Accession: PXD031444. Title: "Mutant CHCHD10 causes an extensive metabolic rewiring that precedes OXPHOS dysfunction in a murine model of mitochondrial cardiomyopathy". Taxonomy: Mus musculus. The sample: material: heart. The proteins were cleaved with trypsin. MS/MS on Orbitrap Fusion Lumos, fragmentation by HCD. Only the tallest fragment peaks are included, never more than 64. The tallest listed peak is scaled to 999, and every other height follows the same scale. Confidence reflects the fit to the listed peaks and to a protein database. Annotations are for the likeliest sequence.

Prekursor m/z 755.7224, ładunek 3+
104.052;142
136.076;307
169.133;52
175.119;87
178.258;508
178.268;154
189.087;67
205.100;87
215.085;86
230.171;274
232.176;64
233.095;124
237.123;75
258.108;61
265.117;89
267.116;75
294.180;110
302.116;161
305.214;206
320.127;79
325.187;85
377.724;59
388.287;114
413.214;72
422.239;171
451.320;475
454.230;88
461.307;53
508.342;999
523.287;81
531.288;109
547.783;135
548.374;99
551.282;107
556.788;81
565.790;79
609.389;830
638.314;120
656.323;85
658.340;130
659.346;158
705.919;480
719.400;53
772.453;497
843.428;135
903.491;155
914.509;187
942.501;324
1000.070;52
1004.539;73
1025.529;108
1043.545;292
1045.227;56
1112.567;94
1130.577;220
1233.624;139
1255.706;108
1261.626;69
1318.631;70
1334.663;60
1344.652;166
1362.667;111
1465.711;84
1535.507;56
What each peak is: y1 +K[TMTpro] = 451.32 | y2 +G = 508.34 | y3 +T = 609.39 | y4 +Y = 772.45 | y5 +M = 903.49 | y6 +T = 1004.54 | b5 = 531.29 | b6 +Q = 659.35 | b8 +PS = 843.43 | b9 +V = 942.50 | b10 +T = 1043.55 | b11 +S = 1130.58 | b11^2 = 565.79 | b12 +M = 1261.63 | b13 +T = 1362.67 | y4-H2O^2 = 377.72 | b8-H2O^2 = 413.21 | b10-H2O = 1025.53 | b11-H2O = 1112.57 | b11-H2O^2 = 556.79 | b13-H2O = 1344.65 | a9 = 914.51 | a12 = 1233.62 | a13 = 1334.66 | int(TS) = 189.09 | int(MT-CO) = 205.10 | int(MT-H2O) = 215.09 | int(MT) = 233.10 | int(YT-CO) = 237.12 | int(YT) = 265.12 | int(TSM-H2O) = 302.12 | int(TSM) = 320.13 | Imm-M = 104.05 | Imm-Y = 136.08 | whole tag = 305.21
Putative peptide: SSSLRQPSVTSMTMYTGK[TMTpro], probability 0.99
Modified residues: a TMTpro tag on K18; Formula: C89[13C]7H162N24[15N]2O32S2; Backbone bonds with an ion: 12 of 17; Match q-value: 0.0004; Neutral mass: 2264.145 Da; Order taken from the database: S1-R5, P7-S8